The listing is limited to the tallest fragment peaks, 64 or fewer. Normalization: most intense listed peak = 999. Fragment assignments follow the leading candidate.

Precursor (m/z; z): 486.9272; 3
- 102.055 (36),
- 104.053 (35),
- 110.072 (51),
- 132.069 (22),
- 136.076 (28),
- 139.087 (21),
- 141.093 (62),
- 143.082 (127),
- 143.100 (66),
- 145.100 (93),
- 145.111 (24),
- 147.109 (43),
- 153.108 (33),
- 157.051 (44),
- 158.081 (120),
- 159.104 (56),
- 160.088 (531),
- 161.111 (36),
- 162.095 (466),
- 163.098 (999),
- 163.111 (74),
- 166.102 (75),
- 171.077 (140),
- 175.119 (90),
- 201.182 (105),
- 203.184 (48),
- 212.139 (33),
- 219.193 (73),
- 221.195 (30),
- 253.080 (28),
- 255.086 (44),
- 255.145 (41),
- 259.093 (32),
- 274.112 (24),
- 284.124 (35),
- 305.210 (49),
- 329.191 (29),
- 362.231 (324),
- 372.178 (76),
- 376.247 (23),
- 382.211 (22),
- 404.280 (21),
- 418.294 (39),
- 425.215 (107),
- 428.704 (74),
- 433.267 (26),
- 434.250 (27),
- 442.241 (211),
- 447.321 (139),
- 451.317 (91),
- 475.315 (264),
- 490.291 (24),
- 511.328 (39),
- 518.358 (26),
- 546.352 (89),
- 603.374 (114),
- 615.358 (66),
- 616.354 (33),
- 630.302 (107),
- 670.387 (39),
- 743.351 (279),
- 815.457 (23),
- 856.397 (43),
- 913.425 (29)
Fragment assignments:
104.053  immonium M
175.119  y1
255.145  y2-NH3
284.124  int(GP(+15.99)P(+15.99))
305.210  whole tag
329.191  y3
362.231  b1
372.178  y7++
425.215  y4-NH3
428.704  y8++
442.241  y4
447.321  a2
475.315  b2
518.358  a3
546.352  b3
603.374  b4
630.302  y6
743.351  y7
856.397  y8
913.425  y9
Proposed sequence: (+304.21)-GLAGP(+15.99)P(+15.99)GMP(+15.99)GPR
How sure: 90%
Mods: an iTRAQ 8-plex tag on the N-terminus, oxidation on P5, oxidation on P6 and oxidation on P9 | Chemical formula: C55[13C]7H103N18[15N]O19S | Precursor error: -0.4 ppm | Cleavages seen: 9 of 11 | Protein match: Collagen alpha-1(III) chain (COL3A1, P02461) | Taxon: Homo sapiens | Residues the ladder does not order: G7-M8, G10-P11

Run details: Sample origin: Homo sapiens. Sample details: material: uterosacral ligament connective tissue. The digesting enzyme was trypsin. Instrument of acquisition: Q Exactive.